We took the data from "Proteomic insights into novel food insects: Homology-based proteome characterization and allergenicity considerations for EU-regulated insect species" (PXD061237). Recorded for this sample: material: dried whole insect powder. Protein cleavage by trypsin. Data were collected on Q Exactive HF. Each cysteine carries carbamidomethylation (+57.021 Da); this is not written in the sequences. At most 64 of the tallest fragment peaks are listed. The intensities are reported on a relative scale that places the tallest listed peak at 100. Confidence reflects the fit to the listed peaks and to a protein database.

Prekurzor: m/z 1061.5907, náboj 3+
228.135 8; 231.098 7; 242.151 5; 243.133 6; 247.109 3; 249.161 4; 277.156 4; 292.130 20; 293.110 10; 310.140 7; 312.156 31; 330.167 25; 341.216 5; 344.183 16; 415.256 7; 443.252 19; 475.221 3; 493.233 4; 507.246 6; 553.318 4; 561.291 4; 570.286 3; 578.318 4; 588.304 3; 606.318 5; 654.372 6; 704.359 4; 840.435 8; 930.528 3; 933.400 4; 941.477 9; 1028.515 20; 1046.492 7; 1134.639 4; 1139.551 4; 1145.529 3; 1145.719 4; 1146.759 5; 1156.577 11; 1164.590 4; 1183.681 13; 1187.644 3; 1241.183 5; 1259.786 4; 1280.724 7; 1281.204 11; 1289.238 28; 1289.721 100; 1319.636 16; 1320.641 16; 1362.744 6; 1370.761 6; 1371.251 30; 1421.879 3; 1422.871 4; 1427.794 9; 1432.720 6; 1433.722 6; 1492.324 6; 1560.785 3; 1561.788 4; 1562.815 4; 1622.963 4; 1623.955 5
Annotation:
- 312.156: b3-H2O
- 330.167: b3
- 1028.515: y9
- 443.252: b4
- 1320.641: y11 M+1
- 1319.636: y11
- 344.183: TEL internal
- 1156.577: y10
- 941.477: y8
- 840.435: y7
- 415.256: a4
- 1433.722: y12 M+1
- 507.246: TELY internal
- 654.372: y5
- 1370.761: y23 2+
- 1432.720: y12
- 606.318: b5
- 1623.955: b14 M+1
- 578.318: a5
- 1139.551: y10-NH3
- 1561.788: y13 M+1
- 1622.963: b14
- 553.318: y4
- 570.286: y10-NH3 2+
- 1560.785: y13
- 475.221: YPN[+0.9840]V internal
- 588.304: b5-H2O
Likeliest peptide: VTELYPN[+0.9840]VLRPLLIQIYQSTGETHQIR [0.60]; alternatively VTELYPNVLR[+0.9840]PLLIQIYQSTGETHQIR [0.20]; alternatively VTELYPNVLRPLLIQ[+0.9840]IYQSTGETHQIR [0.05]; alternatively other [0.15]
Neutral mass: 3181.750 Da